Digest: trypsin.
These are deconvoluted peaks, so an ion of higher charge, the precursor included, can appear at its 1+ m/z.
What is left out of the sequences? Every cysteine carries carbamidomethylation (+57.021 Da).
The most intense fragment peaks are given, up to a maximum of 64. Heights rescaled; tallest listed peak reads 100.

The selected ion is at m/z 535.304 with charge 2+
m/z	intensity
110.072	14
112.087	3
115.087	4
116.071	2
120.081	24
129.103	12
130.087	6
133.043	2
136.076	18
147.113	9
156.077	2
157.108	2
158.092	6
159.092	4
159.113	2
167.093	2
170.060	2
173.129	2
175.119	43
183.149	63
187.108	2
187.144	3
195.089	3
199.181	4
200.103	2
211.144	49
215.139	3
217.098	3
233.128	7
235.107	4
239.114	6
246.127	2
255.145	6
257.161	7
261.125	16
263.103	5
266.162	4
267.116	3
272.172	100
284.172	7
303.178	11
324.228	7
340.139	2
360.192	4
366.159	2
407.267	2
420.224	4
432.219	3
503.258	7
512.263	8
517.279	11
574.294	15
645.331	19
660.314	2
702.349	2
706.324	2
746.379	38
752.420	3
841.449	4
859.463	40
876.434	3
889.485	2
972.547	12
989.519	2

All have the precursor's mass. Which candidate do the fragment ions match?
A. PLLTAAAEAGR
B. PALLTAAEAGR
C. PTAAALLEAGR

A. Counting the matched b and y ions gives 11 for A, 6 for B and 4 for C.

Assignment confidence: high
Peak identities: Imm-R-NH3 = 112.087, y1-H2O = 157.108, y1-NH3 = 158.092, y1 = 175.119, a2 = 183.149, internal-LT-CO = 187.144, b2 = 211.144, internal-LT = 215.139, y3 = 303.178, b3 = 324.228, b4-H2O = 407.267, y4 = 432.219, y5 = 503.258, y6 = 574.294, y7 = 645.331, y8 = 746.379, y9-H2O = 841.449, y9 = 859.463, y10 = 972.547